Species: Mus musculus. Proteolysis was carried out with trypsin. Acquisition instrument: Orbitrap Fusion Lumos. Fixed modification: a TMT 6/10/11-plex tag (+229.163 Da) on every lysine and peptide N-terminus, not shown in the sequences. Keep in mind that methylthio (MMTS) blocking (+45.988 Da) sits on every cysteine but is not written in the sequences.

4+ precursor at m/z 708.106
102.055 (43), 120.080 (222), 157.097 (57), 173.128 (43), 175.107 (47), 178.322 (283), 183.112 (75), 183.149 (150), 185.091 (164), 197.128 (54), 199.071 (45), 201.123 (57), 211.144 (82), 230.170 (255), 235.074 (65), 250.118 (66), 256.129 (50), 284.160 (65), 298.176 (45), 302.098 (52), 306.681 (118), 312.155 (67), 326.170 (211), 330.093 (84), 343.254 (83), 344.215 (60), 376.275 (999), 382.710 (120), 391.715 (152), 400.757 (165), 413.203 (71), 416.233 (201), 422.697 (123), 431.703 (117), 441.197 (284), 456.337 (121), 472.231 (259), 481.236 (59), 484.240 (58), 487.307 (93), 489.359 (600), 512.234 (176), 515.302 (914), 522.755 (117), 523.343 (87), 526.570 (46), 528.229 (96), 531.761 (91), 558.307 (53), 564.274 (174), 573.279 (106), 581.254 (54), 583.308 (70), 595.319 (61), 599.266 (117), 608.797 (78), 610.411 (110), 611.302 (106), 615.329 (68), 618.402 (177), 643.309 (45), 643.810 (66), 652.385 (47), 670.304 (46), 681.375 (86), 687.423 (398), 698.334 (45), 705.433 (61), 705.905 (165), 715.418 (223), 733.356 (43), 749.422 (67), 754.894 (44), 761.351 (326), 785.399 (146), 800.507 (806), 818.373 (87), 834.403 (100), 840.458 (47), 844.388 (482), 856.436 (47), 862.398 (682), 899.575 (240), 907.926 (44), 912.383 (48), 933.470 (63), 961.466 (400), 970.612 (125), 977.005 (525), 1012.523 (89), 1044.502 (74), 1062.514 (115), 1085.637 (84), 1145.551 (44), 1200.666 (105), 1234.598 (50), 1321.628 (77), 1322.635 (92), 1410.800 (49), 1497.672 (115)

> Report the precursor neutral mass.
2828.395 Da, where the mass equals 4 times (m/z − 1.00728).

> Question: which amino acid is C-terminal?
Lysine (K)

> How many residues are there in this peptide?
A total of 22 residues.

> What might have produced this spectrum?
GEVPCTVTTASPLDDAVLS[Phospho]ELK, 99%

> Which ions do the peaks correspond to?
376.28  y1
489.36  y2
618.40  y3
785.40  y4
754.89  y11^2
416.23  b2
515.30  b3
761.35  b5
862.40  b6
961.47  b7
1062.51  b8
1234.60  b10
1321.63  b11
687.42  y4-H3PO4
344.22  y4-H3PO4^2
800.51  y5-H3PO4
400.76  y5-H3PO4^2
899.58  y6-H3PO4
970.61  y7-H3PO4
1085.64  y8-H3PO4
583.31  y8-H2O^2
1200.67  y9-H3PO4
1410.80  y11-H3PO4
705.91  y11-H3PO4^2
749.42  y12-H3PO4^2
844.39  b6-H2O
1044.50  b8-H2O
1145.55  b9-H2O
487.31  a3
733.36  a5
834.40  a6
933.47  a7
157.10  internal SP-CO
173.13  internal TV-CO
183.11  internal TV-H2O
183.15  internal PL-CO
185.09  internal SP
197.13  internal VP
201.12  internal TV
211.14  internal PL
256.13  internal ASP
298.18  internal SPL
302.10  internal DDA
326.17  internal EVP
413.20  internal SPLD
441.20  internal PLDD
512.23  internal PLDDA
611.30  internal PLDDAV
102.06  imm(E)
230.17  tag ion
1322.64  b11 isotope

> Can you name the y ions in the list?
y1, y2, y3, y4 and y11.

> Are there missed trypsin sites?
Zero.

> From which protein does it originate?
ATP synthase peripheral stalk subunit OSCP, mitochondrial (Atp5po, Q9DB20), residues 137 to 158.